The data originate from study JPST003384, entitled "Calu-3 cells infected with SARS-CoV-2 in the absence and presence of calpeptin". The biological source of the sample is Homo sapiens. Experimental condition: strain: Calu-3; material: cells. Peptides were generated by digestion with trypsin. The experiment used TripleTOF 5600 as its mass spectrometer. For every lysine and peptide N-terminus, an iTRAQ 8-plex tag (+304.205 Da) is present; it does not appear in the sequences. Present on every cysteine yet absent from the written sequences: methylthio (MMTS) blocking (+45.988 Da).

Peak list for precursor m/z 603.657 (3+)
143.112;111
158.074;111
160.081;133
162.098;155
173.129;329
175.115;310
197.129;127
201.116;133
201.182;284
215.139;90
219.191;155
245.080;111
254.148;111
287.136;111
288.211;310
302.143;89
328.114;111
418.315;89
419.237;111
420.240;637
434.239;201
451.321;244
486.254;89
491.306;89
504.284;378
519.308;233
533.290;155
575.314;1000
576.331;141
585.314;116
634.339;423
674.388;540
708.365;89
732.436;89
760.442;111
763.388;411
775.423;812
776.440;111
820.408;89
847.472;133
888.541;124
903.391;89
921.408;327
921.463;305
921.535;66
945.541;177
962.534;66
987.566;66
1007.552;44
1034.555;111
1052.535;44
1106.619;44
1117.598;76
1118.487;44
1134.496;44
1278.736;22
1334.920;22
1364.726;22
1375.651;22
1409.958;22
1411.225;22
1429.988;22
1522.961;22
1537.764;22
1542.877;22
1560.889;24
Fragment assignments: 197.13: IT-H2O internal | 215.14: IT internal | 245.08: DE internal | 287.14: y2-NH3 | 420.24: b1 | 491.31: a2 | 504.28: y4 | 519.31: b2 | 575.31: y5 | 634.34: b3 | 674.39: y6 | 763.39: b4 | 775.42: y7 | 921.46: b6 | 945.54: y9 | 1034.56: b7
Hits:
* DVDETGITVASLER (prob. 99%)
Elemental formula: C69[13C]7H129N20[15N]O29 | Monoisotopic mass: 1807.9470 Da | Bond coverage: 10 of 13 | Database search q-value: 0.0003 | Protein match: Zinc finger CCCH domain-containing protein 15 (ZC3H15, Q8WU90) | Observed mass: 1807.949 Da | Stretches of unproven order: S11-R14